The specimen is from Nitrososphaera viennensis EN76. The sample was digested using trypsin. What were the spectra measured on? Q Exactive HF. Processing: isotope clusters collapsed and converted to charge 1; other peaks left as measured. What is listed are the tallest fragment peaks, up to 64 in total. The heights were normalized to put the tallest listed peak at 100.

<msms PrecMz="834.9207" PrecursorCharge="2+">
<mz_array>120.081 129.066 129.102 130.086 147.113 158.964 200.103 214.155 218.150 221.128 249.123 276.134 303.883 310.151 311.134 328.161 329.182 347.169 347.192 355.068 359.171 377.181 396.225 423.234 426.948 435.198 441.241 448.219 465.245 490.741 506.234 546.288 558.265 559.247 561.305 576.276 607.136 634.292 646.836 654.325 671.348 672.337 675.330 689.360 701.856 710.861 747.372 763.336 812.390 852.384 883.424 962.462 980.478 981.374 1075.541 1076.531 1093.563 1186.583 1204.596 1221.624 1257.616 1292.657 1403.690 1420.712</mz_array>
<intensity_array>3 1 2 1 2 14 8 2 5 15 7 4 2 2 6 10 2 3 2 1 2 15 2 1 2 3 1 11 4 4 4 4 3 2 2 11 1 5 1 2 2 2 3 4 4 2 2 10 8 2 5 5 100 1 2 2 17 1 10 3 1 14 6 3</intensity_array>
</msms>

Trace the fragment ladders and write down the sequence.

Given a precursor m/z of 834.9207 and a charge of 2+, the neutral mass equals 1667.827 Da.

Here is the y series, read from the C-terminus and starting from water plus a proton (19.018):
y1 147.113: +128.095 = K
y2 218.150: +71.037 = A
y3 347.192: +129.042 = E
y5 546.288: +199.096 = a gap that may be A + Q (this step gives no order)
y6 675.330: +129.042 = E
y7 812.390: +137.060 = H
y8 883.424: +71.034 = A
y9 980.478: +97.054 = P
y10 1093.563: +113.085 = L/I
y11 1221.624: +128.061 = Q
y12 1292.657: +71.033 = A
y13 1420.712: +128.055 = Q
Last y ion to MH+: 248.12 = a gap that may be F + T (this step gives no order)

The b series goes from the N-terminus, and its starting value is a proton (1.007):
b2 249.123: +248.116 = a gap that may be F + T (this step gives no order)
b3 377.181: +128.058 = Q
b4 448.219: +71.038 = A
b5 576.276: +128.057 = Q
b6 689.360: +113.084 = L/I

Sequence with mass gaps: {248.116}QAQLPAHE{199.096}EAK. L = Leu or Ile.

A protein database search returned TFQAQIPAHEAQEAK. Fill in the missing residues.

- TF: calculated 248.116, observed 248.116
- AQ: calculated 199.096, observed 199.096
Whole peptide: calculated 1667.827 Da, measured 1667.827.

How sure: 0.99
Interpreted peaks:
120.08	imm. F
129.10	y1-H2O
130.09	y1-NH3
147.11	y1
200.10	int QA
218.15	y2
221.13	a2
249.12	b2
276.13	int FQ
328.16	int QAQ
329.18	y3-H2O
347.17	int FQA
347.19	y3
359.17	b3-H2O
377.18	b3
435.20	int PAHE
448.22	b4
490.74	y9 2+
506.23	int PAHEA
546.29	y5
558.27	b5-H2O
559.25	b5-NH3
576.28	b5
634.29	int PAHEAQ
646.84	y12 2+
671.35	b6-H2O
672.34	b6-NH3
675.33	y6
689.36	b6
701.86	y13-H2O 2+
710.86	y13 2+
812.39	y7
883.42	y8
962.46	y9-H2O
980.48	y9
1076.53	y10-NH3
1093.56	y10
1204.60	y11-NH3
1221.62	y11
1292.66	y12
1403.69	y13-NH3
1420.71	y13